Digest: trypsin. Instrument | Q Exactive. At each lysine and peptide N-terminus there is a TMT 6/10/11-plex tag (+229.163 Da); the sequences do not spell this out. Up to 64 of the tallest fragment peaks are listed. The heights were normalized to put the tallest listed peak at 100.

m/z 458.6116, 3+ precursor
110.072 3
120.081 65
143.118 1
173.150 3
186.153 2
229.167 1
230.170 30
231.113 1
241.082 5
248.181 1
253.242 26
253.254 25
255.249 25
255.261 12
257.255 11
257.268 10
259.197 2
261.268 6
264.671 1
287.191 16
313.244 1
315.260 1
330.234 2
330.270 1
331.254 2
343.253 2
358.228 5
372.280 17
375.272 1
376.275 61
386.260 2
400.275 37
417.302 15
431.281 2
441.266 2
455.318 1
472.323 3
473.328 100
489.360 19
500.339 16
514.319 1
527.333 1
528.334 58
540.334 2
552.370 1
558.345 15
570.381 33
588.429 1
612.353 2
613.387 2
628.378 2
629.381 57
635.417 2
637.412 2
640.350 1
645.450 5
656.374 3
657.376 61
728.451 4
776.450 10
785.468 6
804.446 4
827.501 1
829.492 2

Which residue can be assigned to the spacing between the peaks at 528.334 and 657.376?
That is a gap of 129.042, so it matches glutamate (E) (residue mass 129.043).

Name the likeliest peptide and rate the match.
GLQEFPPK (confidence 99%)

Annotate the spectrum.
120.081 -> Imm-F | 230.170 -> whole tag | 259.197 -> a1 | 287.191 -> b1 | 372.280 -> a2 | 376.275 -> y1 | 400.275 -> b2 | 455.318 -> y2-H2O | 473.328 -> y2 | 500.339 -> a3 | 528.334 -> b3 | 552.370 -> y3-H2O | 570.381 -> y3 | 629.381 -> a4 | 640.350 -> b4-NH3 | 657.376 -> b4 | 776.450 -> a5 | 804.446 -> b5

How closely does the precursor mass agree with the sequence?
A theoretical m/z of 458.6113 puts the error at +0.7 ppm.

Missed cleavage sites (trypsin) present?
Zero missed sites.